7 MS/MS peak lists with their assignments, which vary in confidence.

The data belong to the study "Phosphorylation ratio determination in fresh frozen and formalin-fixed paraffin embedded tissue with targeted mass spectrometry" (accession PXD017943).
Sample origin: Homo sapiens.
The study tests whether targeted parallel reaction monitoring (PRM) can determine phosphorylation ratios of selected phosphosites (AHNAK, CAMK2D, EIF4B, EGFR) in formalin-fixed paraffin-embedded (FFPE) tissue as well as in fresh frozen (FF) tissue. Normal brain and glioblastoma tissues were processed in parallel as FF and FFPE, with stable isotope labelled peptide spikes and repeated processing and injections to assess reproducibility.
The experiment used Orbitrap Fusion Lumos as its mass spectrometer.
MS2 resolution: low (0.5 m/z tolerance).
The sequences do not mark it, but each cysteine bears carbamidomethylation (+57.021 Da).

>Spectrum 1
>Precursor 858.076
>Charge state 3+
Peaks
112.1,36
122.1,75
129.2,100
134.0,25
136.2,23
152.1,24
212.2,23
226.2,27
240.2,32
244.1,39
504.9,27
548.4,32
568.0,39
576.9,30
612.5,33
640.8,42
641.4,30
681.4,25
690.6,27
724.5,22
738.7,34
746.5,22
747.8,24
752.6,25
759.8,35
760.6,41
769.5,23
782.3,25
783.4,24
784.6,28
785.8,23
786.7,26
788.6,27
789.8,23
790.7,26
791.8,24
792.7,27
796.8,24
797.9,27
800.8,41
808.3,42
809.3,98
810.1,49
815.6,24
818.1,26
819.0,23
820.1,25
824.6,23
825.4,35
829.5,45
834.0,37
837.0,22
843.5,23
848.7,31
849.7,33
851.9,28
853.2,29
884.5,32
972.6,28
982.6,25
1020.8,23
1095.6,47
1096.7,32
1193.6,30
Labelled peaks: y9 at 982.6, y11 +PN at 1193.6, b3++ +REH at 212.2, b9++ at 504.9, b11++ +SG at 576.9, b12++ +A at 612.5, b13++ +G at 640.8, y9-H3PO4 at 884.5, a1 or y1-H2O at 129.2, b10++ or y11-H3PO4++ at 548.4, b14++ or y15-H3PO4++ at 690.6, b10 or y11-H3PO4 at 1095.6, precursor-H3PO4+++ at 825.4
Candidates:
#1 REHASIDAQSGAGVPNPSTSAS[+79.9663]PKK - likely
#2 REHASIDAQSGAGVPNPSTS[+79.9663]ASPKK - long shot
#3 REHASIDAQSGAGVPNPST[+79.9663]SASPKK - long shot
Same sequence; the site is what is uncertain.
Measured neutral mass: 2571.206 Da

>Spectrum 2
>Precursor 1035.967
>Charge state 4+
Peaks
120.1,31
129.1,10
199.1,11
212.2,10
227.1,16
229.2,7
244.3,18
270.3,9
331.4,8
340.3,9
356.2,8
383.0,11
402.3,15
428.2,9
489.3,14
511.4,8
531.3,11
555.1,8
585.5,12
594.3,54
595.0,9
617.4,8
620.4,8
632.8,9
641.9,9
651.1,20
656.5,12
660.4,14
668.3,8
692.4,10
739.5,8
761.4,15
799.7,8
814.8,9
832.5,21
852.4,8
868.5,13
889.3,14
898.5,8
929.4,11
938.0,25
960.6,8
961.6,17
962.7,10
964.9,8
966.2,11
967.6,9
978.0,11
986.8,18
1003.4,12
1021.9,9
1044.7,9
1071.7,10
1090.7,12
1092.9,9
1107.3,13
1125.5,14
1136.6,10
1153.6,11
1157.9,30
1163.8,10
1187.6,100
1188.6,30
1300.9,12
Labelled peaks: nothing assigned
Candidates: not identified
Measured neutral mass: 4139.839 Da

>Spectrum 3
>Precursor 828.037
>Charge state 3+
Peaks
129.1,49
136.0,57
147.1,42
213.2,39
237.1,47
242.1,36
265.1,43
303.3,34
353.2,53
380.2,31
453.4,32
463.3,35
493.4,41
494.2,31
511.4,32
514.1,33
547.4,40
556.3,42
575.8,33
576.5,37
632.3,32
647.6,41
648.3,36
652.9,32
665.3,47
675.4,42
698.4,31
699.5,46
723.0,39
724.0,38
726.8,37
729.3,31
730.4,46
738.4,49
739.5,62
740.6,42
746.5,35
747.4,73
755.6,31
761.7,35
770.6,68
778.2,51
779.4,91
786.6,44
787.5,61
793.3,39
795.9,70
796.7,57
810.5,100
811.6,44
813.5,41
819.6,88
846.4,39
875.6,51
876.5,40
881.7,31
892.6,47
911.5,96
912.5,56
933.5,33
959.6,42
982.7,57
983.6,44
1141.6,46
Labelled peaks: y1 +K at 147.1, y3 +GV at 303.3, y4 +C at 463.3, y5 +L at 576.5, y6 +Y at 739.5, y7 +A at 810.5, y8 +T at 911.5, y9 +A at 982.7, y14++ at 747.4, b2 +TY at 265.1, b6 at 665.3, b7 +Q at 793.3, b8 +V at 892.6, b15++ at 786.6, a2 at 237.1, immonium Y at 136.0, y7 isotope at 811.6, y8 isotope at 912.5, y9 isotope at 983.6
Candidates:
#1 TYNTNAQVPDS[+79.9663]AGTATAYLCGVK - likely
#2 TYNTNAQVPDSAGT[+79.9663]ATAYLCGVK - long shot
Same sequence; the site is what is uncertain.
Measured neutral mass: 2481.089 Da

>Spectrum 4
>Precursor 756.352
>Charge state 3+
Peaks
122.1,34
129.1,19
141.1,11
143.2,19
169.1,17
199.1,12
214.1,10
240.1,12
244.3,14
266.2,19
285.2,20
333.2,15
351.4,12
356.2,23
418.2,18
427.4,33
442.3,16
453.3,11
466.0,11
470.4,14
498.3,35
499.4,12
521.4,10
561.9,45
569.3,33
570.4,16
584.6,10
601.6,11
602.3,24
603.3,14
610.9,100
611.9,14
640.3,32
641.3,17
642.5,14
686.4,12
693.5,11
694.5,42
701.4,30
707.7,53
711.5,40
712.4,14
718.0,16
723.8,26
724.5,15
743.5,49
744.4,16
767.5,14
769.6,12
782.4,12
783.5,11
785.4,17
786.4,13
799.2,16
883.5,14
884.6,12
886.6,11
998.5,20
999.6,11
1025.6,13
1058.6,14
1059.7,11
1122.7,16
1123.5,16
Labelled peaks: y3 +SAR at 333.2, y6 +PGD at 602.3, y11 at 1123.5, y12++ +P at 610.9, y15++ +PPA at 743.5, b2 +AA at 143.2, b3 +A at 214.1, b4 +A at 285.2, b5 +A at 356.2, b6 +A at 427.4, b7 +A at 498.3, b8 +A at 569.3, b9 +A at 640.3, b10 +A at 711.5, b11 +A at 782.4, y11-H3PO4 at 1025.6, y12-H3PO4++ at 561.9, b10-H2O at 693.5, y15-H3PO4++ or y14++ at 694.5, precursor-H3PO4+++ at 723.8, b7 isotope at 499.4, b8 isotope at 570.4, b9 isotope at 641.3, b10 isotope at 712.4
Candidates:
#1 AAAAAAAAAAAPPAPPEGAS[+79.9663]PGDSAR - near certain
Measured neutral mass: 2266.034 Da

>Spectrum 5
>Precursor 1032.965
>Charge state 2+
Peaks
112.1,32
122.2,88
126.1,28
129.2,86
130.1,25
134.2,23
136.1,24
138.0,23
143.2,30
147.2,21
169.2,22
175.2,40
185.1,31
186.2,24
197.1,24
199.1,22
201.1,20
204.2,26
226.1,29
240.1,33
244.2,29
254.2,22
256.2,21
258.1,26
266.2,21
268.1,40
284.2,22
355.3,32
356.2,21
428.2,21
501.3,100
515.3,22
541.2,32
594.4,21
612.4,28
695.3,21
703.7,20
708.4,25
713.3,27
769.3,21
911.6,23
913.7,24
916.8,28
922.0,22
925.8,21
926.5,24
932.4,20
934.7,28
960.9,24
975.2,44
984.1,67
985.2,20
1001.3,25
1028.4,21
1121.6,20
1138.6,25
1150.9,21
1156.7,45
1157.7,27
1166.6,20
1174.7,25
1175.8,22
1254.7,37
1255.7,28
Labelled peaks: y1 +R at 175.2, y4 +PTK at 501.3, y6 +ST[+79.9663] at 769.3, y11 at 1254.7, b2 +SP at 185.1, y11-H3PO4 at 1156.7, b3-H2O at 268.1, b4-H2O at 355.3, b6-H2O at 541.2, b7-H2O at 612.4, b8-H3PO4 at 713.3, a3 at 258.1, precursor-H3PO4++ at 984.1, y11 isotope at 1255.7
Candidates:
#1 SPTSSVAT[+79.9663]PSSTIST[+79.9663]PTKR - toss-up
#2 S[+79.9663]PTSSVATPSSTIST[+79.9663]PTKR - long shot
#3 SPTSSVAT[+79.9663]PSSTIS[+79.9663]TPTKR - long shot
Same sequence; the site is what is uncertain.
Measured neutral mass: 2063.915 Da

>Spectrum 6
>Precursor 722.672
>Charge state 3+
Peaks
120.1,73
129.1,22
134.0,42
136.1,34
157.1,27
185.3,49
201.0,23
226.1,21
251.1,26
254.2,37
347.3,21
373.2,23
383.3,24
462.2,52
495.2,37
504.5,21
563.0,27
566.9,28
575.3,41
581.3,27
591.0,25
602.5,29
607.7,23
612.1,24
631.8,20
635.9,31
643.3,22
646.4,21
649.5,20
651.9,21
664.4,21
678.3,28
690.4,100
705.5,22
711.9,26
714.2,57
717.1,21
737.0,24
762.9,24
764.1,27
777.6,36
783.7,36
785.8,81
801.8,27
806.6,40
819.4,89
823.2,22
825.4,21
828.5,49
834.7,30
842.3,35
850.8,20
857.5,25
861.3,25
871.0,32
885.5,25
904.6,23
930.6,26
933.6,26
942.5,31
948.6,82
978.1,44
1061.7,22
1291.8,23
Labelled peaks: y3 +TAR at 347.3, y4 +D at 462.2, y5 +L at 575.3, y7 +ED at 819.4, y8 +E at 948.6, y9 +L at 1061.7, y11 +TE at 1291.8, y11++ at 646.4, b2 +LA at 185.3, y8-H2O at 930.6, y17-H3PO4++ at 942.5, y18-H3PO4++ at 978.1, b3-H2O at 254.2, b8-H3PO4 at 777.6, b8-H2O at 857.5, b10-H3PO4++ at 504.5, a2 or y1-H2O at 157.1, precursor-H2O+++ at 717.1
Candidates:
#1 LASLS[+79.9663]SHVTELEEDLDTAR - toss-up
#2 LASLSS[+79.9663]HVTELEEDLDTAR - long shot
#3 LAS[+79.9663]LSSHVTELEEDLDTAR - long shot
Same sequence; the site is what is uncertain.
Measured neutral mass: 2164.994 Da

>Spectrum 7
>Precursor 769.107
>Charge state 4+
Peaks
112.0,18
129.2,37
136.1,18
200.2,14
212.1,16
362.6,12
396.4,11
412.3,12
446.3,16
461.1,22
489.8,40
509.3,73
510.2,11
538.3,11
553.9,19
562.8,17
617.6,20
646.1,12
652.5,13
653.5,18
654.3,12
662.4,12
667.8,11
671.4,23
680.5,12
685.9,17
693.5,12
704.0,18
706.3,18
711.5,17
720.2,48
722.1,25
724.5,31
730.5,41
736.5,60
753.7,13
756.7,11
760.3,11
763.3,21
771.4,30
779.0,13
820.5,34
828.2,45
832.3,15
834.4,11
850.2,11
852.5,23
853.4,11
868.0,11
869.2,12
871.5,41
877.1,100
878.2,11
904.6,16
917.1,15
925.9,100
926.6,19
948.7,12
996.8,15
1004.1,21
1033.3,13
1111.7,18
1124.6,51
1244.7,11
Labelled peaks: y4 at 412.3, y5 +P at 509.3, y15++ at 820.5, y17++ +PN at 925.9, y19++ +GV at 1004.1, y20+++ +A at 693.5, y22++ +SG at 1111.7, b5 at 538.3, b6 +D at 653.5, b7 +A at 724.5, b8 +Q at 852.5, b12 at 1124.6, b12++ at 562.8, y1-H2O at 129.2, y2-H2O at 200.2, y15-H3PO4++ at 771.4, y17-H3PO4++ or y16++ at 877.1, y5 isotope at 510.2, b8 isotope at 853.4
Candidates:
#1 EHASIDAQSGAGVPNPSTSAS[+79.9663]PKKS[+79.9663]PPPAK - toss-up
#2 EHASIDAQSGAGVPNPSTS[+79.9663]ASPKKS[+79.9663]PPPAK - long shot
#3 EHASIDAQSGAGVPNPS[+79.9663]TSASPKKS[+79.9663]PPPAK - long shot
#4 EHASIDAQSGAGVPNPSTS[+79.9663]AS[+79.9663]PKKSPPPAK - long shot
Same sequence; the site is what is uncertain.
Measured neutral mass: 3072.399 Da